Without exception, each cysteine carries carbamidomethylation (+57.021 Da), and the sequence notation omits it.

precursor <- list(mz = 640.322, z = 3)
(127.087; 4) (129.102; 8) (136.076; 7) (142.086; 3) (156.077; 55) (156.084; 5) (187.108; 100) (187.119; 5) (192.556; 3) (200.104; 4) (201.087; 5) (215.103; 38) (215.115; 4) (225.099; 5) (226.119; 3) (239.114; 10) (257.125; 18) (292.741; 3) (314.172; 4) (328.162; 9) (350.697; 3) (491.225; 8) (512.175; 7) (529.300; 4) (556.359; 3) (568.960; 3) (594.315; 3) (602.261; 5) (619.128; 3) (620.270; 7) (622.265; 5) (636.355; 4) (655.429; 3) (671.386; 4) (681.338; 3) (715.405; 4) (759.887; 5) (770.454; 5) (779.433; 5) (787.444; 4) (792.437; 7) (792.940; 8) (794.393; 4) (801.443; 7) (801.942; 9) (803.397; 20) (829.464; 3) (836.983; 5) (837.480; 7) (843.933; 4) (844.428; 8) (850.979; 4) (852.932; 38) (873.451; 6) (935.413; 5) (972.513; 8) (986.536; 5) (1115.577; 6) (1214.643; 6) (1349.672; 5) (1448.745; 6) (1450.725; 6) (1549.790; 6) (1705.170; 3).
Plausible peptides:
  DVVSIRAKDSDLEYATH - high, 99%
Modified residues: none; Elemental formula: C82H131N23O30; Monoisotopic mass: 1917.9432 Da; Cleavages seen: 9 of 16; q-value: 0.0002; Neutral mass: 1917.944 Da; Order not fixed by the main ion series: D1-V2, I5-D9, S10-L12
Interpreted peaks: {"imm(Y)": 136.076, "y1": 156.077, "a2": 187.108, "b2": 215.103, "y2-H2O": 239.114, "y2": 257.125, "b3": 314.172, "y3": 328.162, "y4": 491.225, "y15 3+": 568.960, "y5-H2O": 602.261, "y5": 620.270, "y13 2+": 759.887, "y14-H2O 2+": 794.393, "y14 2+": 803.397, "y15-H2O 2+": 843.933, "y15-H2O 2+ isotope": 844.428, "y15 2+": 852.932, "y8": 935.413}

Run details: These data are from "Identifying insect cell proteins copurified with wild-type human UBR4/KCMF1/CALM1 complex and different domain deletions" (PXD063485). Material from Trichoplusia ni was analysed. Recorded for this sample: strain: High Five cells; material: purified recombinant human UBR4/KCMF1/CALM1 complex with copurified insect proteins; extract: HisTrap affinity and size-exclusion purification. Digestion: Asp-N. Spectra from Orbitrap Exploris 480, fragmentation method HCD.